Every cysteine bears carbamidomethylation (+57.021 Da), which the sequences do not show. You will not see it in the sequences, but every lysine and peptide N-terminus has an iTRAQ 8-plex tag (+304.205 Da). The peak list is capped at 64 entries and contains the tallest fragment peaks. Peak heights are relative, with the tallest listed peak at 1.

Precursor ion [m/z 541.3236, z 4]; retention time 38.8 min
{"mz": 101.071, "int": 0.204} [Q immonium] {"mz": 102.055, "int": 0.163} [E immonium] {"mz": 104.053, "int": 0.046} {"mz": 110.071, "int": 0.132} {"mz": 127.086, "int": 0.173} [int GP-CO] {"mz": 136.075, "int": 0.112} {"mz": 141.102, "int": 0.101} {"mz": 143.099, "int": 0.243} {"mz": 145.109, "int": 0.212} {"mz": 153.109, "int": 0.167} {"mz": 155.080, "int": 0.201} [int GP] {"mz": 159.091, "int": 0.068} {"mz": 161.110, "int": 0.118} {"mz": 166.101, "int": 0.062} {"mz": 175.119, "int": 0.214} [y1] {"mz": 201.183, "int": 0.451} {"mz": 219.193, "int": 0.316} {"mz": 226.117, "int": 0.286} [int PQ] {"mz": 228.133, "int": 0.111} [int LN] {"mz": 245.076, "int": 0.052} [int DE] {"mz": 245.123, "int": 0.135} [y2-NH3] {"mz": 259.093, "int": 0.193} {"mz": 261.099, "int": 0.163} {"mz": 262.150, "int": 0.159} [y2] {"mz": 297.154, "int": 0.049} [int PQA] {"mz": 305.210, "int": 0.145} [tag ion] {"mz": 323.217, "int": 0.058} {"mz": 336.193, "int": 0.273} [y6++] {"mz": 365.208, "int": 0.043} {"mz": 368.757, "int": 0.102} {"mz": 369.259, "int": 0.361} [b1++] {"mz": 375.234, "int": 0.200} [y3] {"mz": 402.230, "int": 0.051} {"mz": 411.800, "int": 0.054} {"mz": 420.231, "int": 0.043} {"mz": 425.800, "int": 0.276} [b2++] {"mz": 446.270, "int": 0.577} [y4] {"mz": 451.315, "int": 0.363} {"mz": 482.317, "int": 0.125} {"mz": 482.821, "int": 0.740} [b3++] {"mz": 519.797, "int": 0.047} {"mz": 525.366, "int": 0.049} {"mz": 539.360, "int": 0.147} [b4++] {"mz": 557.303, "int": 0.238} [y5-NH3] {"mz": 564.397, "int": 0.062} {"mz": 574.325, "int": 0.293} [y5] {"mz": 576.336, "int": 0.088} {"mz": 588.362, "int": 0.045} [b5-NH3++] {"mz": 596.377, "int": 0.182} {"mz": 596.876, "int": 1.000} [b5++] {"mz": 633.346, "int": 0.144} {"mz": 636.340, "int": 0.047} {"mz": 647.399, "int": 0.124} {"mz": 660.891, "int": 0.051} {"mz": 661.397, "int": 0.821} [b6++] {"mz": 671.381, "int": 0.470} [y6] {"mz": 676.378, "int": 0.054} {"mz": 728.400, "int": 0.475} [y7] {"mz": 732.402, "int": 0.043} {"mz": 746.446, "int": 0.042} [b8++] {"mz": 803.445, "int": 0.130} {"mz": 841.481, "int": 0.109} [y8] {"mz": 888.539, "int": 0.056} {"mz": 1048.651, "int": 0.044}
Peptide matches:
1) KLNIDEIGPQALSR (very high)
Theoretical neutral mass: 2161.2680 Da
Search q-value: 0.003
Protein: Beta globin (Q8JH87)
Precursor neutral mass: 2161.265 Da

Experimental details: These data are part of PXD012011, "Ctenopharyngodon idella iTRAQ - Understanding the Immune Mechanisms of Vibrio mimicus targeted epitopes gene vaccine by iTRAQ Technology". Origin (species): Ctenopharyngodon idella. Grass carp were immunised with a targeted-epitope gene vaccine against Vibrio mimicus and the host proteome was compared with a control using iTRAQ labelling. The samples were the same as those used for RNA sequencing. Proteolysis: trypsin. Instrument: Q Exactive.